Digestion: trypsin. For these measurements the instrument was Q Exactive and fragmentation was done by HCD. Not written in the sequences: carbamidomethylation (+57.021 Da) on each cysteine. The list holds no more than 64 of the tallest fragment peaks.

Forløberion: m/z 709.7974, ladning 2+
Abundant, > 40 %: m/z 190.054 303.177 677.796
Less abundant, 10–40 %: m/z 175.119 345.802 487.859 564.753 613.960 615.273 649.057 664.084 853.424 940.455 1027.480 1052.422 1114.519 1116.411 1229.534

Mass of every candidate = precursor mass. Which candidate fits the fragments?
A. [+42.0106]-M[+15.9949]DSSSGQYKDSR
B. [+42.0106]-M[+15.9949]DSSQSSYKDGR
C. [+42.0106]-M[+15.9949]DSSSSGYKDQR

C, which is [+42.0106]-M[+15.9949]DSSSSGYKDQR.

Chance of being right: 99%
Fragment ions: [(303.177, "y2"), (190.054, "b1"), (677.796, "p-CH4SO++"), (940.455, "y8"), (1114.519, "y10"), (1116.411, "b10"), (1052.422, "b10-CH4SO"), (1027.480, "y9"), (615.273, "y11++"), (853.424, "y7"), (1229.534, "y11"), (175.119, "y1")]